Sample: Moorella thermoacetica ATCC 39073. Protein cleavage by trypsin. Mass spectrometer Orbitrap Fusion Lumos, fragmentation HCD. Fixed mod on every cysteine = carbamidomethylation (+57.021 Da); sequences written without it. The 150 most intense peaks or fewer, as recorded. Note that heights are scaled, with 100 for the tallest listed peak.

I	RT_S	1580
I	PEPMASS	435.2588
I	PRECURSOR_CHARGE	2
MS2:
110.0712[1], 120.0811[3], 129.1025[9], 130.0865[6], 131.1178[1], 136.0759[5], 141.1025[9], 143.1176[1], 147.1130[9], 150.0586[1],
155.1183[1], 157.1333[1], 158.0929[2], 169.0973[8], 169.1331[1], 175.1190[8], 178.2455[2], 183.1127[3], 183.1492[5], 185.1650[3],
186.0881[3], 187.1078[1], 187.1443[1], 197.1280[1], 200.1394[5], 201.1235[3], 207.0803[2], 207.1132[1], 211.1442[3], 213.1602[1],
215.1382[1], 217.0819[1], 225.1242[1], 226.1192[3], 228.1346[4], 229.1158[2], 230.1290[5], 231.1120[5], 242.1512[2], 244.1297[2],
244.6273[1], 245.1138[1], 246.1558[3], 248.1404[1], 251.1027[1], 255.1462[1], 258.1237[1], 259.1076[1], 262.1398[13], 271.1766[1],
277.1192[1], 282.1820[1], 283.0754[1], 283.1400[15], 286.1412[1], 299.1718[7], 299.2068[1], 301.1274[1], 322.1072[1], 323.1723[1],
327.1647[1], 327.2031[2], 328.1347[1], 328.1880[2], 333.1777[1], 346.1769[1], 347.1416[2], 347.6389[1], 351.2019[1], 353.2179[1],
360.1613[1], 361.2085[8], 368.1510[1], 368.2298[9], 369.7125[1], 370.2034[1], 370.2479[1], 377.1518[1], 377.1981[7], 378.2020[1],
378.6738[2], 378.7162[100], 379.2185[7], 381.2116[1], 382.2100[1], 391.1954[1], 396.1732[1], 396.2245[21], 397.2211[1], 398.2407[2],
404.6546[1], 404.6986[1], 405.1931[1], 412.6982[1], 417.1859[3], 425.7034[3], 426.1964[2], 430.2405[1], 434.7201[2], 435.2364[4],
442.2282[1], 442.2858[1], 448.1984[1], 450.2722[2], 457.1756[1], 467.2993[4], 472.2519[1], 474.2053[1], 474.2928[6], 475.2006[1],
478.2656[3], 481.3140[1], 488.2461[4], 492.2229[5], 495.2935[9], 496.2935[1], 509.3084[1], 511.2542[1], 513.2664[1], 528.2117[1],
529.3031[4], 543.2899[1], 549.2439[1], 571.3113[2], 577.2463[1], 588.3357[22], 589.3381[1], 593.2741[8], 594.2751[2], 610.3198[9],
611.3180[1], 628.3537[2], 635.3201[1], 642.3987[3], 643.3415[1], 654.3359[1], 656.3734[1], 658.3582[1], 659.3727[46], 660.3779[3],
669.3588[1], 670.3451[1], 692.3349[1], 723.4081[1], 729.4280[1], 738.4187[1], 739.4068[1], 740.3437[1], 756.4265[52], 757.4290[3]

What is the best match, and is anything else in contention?
IPANLVDK
Reliability: 0.99
Alternative assignments: n/a

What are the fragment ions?
* 129.1025 = y1-H2O+
* 130.0865 = y1-NH3+
* 141.1025 = internal PA-CO
* 147.1130 = y1+
* 158.0929 = internal AN-CO
* 169.0973 = internal PA
* 183.1492 = a2+
* 185.1650 = internal LV-CO
* 186.0881 = internal AN
* 200.1394 = internal NL-CO
* 211.1442 = b2+
* 213.1602 = internal LV
* 228.1346 = internal NL
* 244.1297 = y2-H2O+
* 245.1138 = y2-NH3+
* 262.1398 = y2+
* 282.1820 = b3+
* 283.1400 = internal PAN
* 299.1718 = internal ANL
* 327.2031 = internal NLV
* 328.1880 = internal LVD
* 361.2085 = y3+
* 368.2298 = a4+
* 369.7125 = y7-H2O++
* 370.2034 = y7-NH3++
* 378.7162 = y7++
* 379.2185 = y7++ iso1
* 396.2245 = b4+
* 398.2407 = internal ANLV
* 442.2282 = internal NLVD
* 474.2928 = y4+
* 481.3140 = a5+
* 495.2935 = internal PANLV
* 496.2935 = internal PANLV iso1
* 509.3084 = b5+
* 571.3113 = y5-NH3+
* 588.3357 = y5+
* 589.3381 = y5+ iso1
* 610.3198 = internal PANLVD
* 611.3180 = internal PANLVD iso1
* 659.3727 = y6+
* 660.3779 = y6+ iso1
* 723.4081 = b7+
* 738.4187 = y7-H2O+
* 756.4265 = y7+
* 757.4290 = y7+ iso1
Further peaks fit a co-eluting peptide: QFTDMAR (2+), giving y1+ 175.1190, y2+ 246.1558, y3+ 377.1981, y4+ 492.2229, y5+ 593.2741, y6+ 740.3437